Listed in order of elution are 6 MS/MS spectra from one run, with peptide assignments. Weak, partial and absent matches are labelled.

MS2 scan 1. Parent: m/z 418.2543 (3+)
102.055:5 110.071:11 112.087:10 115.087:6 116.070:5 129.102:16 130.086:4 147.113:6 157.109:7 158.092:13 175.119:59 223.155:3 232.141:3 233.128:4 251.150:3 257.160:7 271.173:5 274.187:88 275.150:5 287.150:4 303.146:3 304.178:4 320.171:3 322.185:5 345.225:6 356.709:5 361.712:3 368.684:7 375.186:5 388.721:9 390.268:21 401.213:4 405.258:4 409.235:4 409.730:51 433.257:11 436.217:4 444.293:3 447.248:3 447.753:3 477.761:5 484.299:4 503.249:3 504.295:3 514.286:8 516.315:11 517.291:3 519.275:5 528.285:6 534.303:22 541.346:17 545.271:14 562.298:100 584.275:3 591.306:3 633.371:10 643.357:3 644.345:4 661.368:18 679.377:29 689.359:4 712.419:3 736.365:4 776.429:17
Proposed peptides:
#1 ARAGKIDPVIGR, 99%
Ion assignments: immonium R-NH3 (112.087) | y1-H2O (157.109) | y1-NH3 (158.092) | y1 (175.119) | y2 (232.141) | y5++ (271.173) | y3 (345.225) | b7++ (356.709) | y4 (444.293) | b5 (484.299) | y5 (541.346)

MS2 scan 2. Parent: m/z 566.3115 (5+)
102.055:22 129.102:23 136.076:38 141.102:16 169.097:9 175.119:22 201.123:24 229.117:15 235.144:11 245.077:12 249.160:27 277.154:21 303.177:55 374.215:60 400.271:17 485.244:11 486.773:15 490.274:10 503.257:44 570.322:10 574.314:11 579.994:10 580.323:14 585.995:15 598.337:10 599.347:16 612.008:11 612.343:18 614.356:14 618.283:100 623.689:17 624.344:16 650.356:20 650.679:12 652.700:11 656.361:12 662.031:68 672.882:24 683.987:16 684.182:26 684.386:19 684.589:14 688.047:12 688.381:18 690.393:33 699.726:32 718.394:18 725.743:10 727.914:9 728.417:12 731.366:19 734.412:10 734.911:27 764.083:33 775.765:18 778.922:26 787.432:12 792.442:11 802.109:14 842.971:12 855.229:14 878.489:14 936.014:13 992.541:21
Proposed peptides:
#1 LSHRYLTGRFLPDKAIDILDEAGAR, 99%
Ion assignments: immonium E (102.055) | immonium Y (136.076) | y1 (175.119) | b2 (201.123) | internal ID (229.117) | internal DE (245.077) | internal YL-CO (249.160) | internal YL (277.154) | y3 (303.177) | y4 (374.215) | y5-H2O (485.244) | y5 (503.257) | b15+++ (585.995) | y6 (618.283) | b16+++ (623.689) | b17+++ (662.031) | b11++ (672.882) | b18+++ (699.726) | y7 (731.366) | b20+++ (775.765) | b13++ (778.922) | b14++ (842.971) | b15++ (878.489) | b17++ (992.541)

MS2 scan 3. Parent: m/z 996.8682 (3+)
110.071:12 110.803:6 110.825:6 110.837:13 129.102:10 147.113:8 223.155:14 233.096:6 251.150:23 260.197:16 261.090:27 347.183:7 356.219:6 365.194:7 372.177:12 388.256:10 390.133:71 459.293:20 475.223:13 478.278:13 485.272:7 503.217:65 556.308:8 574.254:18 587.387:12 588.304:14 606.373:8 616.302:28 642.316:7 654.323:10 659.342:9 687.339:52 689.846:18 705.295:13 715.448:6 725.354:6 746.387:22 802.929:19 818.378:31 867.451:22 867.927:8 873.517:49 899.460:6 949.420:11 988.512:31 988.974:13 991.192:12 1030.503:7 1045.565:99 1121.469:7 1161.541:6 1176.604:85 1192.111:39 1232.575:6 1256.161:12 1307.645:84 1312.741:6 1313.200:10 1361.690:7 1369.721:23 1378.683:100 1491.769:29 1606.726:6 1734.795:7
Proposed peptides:
#1 HLNIKPQVDRYTFPSGNSLYLLAEGR, 60%
#2 another sequence or form, 40%
Ion assignments: immonium H (110.071) | a2 (223.155) | b2 (251.150) | b3-H2O (347.183) | b3 (365.194) | b4 (478.278) | y11-NH3++ (588.304) | b5 (606.373) | prec-NH3+++ (991.192) | y21++ (1192.111) | y22++ (1256.161) | y24++ (1369.721)
Probable second peptide in the scan: MEELLAMMGDGTQKAQLK (2+), giving y1 (147.113) | y2 (260.197) | b2 (261.090) | y3 (388.256) | b3 (390.133) | y4 (459.293) | b4 (503.217) | y5 (587.387) | b5 (616.302) | b6 (687.339) | y6 (715.448) | b7 (818.378) | y8 (873.517) | b8 (949.420) | y10 (1045.565) | b10 (1121.469) | y11 (1176.604) | y12 (1307.645) | y13 (1378.683) | y14 (1491.769) | b15 (1606.726) | b16 (1734.795)

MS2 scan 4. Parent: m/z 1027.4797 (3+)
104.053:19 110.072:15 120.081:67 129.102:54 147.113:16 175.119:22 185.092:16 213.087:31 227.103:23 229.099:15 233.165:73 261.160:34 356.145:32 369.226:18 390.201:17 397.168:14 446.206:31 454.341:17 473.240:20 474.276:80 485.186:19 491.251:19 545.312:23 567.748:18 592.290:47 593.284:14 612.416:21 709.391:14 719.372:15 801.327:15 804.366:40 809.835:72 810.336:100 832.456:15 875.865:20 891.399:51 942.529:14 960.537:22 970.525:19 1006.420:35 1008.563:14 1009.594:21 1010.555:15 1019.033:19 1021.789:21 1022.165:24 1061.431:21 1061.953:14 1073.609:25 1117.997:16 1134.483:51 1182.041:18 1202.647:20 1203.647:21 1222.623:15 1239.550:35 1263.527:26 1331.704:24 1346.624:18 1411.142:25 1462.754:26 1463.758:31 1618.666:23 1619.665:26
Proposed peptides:
#1 FIETIDKLLEEMPEEEGADSPDGKCER, 99%
Ion assignments: immonium M (104.053) | immonium F (120.081) | y1 (175.119) | internal SP (185.092) | internal PD (213.087) | internal PE (227.103) | internal MP (229.099) | a2 (233.165) | b2 (261.160) | internal PEE (356.145) | b3 (390.201) | y8++ (446.206) | b4-H2O (473.240) | internal PEEE (485.186) | b4 (491.251) | y11++ (567.748) | y5 (592.290) | b6 (719.372) | y15-NH3++ (801.327) | y7 (804.366) | y15++ (809.835) | y15++ isotope (810.336) | y8 (891.399) | b8-H2O (942.529) | b8 (960.537) | y9 (1006.420) | prec-NH3+++ (1021.789) | b9 (1073.609) | y11 (1134.483) | b10 (1202.647) | b10 isotope (1203.647) | y12 (1263.527) | b11 (1331.704) | b12 (1462.754) | b12 isotope (1463.758) | y15 (1618.666) | y15 isotope (1619.665)

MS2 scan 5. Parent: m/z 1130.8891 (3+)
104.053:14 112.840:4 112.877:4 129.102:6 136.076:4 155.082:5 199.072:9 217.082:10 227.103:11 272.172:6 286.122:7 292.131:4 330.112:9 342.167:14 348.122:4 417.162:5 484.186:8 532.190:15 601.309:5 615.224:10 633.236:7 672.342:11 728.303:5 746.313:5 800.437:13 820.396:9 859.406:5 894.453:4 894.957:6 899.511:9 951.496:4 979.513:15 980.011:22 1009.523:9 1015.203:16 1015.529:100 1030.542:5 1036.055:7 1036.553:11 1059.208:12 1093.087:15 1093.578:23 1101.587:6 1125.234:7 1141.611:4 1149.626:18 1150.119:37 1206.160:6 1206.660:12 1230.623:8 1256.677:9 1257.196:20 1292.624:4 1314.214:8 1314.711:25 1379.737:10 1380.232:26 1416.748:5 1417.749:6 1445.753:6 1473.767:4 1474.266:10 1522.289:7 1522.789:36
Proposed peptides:
#1 ESMPGMMDTILNLGLNEKSVEAMVKATNNPR, 99%
Ion assignments: immonium M (104.053) | b2-H2O (199.072) | b2 (217.082) | y2 (272.172) | internal MPG (286.122) | b3-H2O (330.112) | b3 (348.122) | internal MPGM (417.162) | b5-H2O (484.186) | internal PGMMD (532.190) | y5 (601.309) | b6-H2O (615.224) | b6 (633.236) | y6 (672.342) | y7 (800.437) | y16++ (894.453) | y16++ isotope (894.957) | y8 (899.511) | y18++ (979.513) | y18++ isotope (980.011) | y9 (1030.542) | y19++ (1036.055) | y19++ isotope (1036.553) | y20++ (1093.087) | y10 (1101.587) | prec-NH3+++ (1125.234) | y21++ (1149.626) | y21++ isotope (1150.119) | y22++ (1206.160) | y22++ isotope (1206.660) | y11 (1230.623) | y23++ (1256.677) | y24++ (1314.214) | y25++ (1379.737) | y25++ isotope (1380.232) | y13 (1416.748) | y13 isotope (1417.749) | y27++ (1473.767) | y27++ isotope (1474.266) | y28++ (1522.289)

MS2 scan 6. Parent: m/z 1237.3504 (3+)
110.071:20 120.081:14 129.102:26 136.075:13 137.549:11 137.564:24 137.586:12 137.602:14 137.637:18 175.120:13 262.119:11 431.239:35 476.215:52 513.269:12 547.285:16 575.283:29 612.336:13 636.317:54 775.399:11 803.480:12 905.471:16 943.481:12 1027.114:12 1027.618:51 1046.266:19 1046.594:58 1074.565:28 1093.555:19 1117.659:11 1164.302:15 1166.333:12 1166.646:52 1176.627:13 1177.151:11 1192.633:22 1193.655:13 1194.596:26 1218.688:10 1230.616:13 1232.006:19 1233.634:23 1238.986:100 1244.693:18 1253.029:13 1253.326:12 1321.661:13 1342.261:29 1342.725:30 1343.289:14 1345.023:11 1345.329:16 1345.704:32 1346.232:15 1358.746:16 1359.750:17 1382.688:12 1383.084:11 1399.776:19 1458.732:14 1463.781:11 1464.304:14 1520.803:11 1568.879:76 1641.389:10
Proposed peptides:
#1 VDFNVPLKDGEITNDARIVAALPTIKFLLDQGAR, 60%
#2 another sequence or form, 40%
Ion assignments: immonium F (120.081) | y1 (175.120) | y4 (431.239) | b4 (476.215) | a5 (547.285) | b5 (575.283) | y19++ (1027.114) | b22++ (1176.627) | y11-NH3 (1244.693)

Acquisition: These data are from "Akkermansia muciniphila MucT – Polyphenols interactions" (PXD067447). organism=Akkermansia muciniphila ATCC BAA-835. The digesting enzyme was trypsin. MS/MS on Orbitrap Exploris 480, fragmentation by HCD.